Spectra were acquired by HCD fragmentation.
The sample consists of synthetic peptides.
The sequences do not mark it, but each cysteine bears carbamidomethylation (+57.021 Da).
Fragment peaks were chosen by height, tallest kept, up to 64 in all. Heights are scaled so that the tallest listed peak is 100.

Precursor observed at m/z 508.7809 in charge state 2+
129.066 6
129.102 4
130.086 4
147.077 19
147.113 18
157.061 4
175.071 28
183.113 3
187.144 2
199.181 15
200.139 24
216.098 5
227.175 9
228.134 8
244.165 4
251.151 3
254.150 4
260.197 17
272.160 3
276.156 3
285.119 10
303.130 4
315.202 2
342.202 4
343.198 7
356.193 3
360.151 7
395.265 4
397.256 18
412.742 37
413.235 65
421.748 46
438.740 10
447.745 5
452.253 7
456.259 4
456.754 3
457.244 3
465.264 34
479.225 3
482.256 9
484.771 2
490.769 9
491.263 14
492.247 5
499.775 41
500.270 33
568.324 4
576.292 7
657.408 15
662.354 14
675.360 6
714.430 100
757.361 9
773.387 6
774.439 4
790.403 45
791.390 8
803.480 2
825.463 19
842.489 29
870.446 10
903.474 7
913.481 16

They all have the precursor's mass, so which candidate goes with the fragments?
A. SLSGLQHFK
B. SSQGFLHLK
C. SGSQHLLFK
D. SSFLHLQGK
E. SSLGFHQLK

B, peptide SSQGFLHLK.

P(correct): 99%
Fragment assignments:
129.102: y1-H2O
130.086: y1-NH3
147.077: a2
147.113: y1
157.061: b2-H2O
175.071: b2
216.098: internal-SQ
251.151: internal-LH
260.197: y2
285.119: b3-H2O
303.130: b3
360.151: b4
397.256: y3
413.235: y7-NH3++
421.748: y7++
456.259: y8-H2O++
456.754: y8-NH3++
465.264: y8++
499.775: prec-H2O++
500.270: prec-NH3++
657.408: y5
714.430: y6
757.361: b7
825.463: y7-NH3
842.489: y7
870.446: b8